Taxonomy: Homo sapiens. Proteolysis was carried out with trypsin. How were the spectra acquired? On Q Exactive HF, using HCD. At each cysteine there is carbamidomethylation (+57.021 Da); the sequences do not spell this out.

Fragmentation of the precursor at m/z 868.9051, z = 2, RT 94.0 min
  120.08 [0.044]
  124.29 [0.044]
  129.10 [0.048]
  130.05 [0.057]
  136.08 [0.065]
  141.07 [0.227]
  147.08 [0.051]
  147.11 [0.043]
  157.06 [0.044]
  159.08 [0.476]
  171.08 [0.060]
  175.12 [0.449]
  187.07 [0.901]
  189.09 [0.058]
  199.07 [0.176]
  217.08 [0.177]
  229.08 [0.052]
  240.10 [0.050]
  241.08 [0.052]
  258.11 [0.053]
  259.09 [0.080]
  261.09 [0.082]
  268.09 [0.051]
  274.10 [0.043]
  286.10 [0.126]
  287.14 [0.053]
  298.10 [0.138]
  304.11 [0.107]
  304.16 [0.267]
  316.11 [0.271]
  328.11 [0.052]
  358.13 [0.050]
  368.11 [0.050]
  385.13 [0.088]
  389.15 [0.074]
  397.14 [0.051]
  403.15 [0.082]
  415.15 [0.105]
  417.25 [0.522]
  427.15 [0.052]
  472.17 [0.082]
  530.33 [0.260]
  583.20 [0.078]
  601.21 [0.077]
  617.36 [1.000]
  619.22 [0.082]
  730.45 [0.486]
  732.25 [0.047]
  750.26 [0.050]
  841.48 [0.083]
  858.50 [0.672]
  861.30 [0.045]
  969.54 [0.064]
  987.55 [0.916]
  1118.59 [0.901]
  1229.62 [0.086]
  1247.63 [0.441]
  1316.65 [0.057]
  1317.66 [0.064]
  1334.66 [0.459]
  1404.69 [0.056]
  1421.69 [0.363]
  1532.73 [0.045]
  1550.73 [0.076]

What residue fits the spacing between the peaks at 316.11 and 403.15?
Observed 87.04, residue mass 87.03, matched to serine (S).

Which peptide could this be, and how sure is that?
GEESSEMEQISIIER [99%]

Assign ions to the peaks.
617.36 = y5, 987.55 = y8, 187.07 = b2, 1118.59 = y9, 858.50 = y7, 417.25 = y3, 730.45 = y6, 159.08 = a2, 1334.66 = y11, 175.12 = y1, 1247.63 = y10, 1421.69 = y12, 316.11 = b3, 304.16 = y2, 530.33 = y4, 217.08 = internal-ES, 199.07 = internal-ES-H2O, 298.10 = b3-H2O, 286.10 = internal-ESS-H2O, 304.11 = internal-ESS, 385.13 = b4-H2O, 1229.62 = y10-H2O, 841.48 = y7-NH3, 472.17 = b5-H2O, 619.22 = b6, 261.09 = internal-EM, 403.15 = b4, 259.09 = internal-EE, 601.21 = b6-H2O, 1550.73 = y13, 389.15 = internal-MEQ, 969.54 = y8-H2O, 1317.66 = y11-H2O isotope, 189.09 = internal-ES-CO, 1316.65 = y11-H2O, 258.11 = internal-EQ, 287.14 = y2-NH3, 241.08 = internal-EE-H2O, 240.10 = internal-EQ-H2O, 750.26 = b7, 732.25 = b7-H2O, 1532.73 = y13-H2O, 861.30 = b8-H2O

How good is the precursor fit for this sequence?
A theoretical m/z of 868.9040 puts the error at +1.3 ppm.

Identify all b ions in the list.
b2, b3, b4, b6 and b7.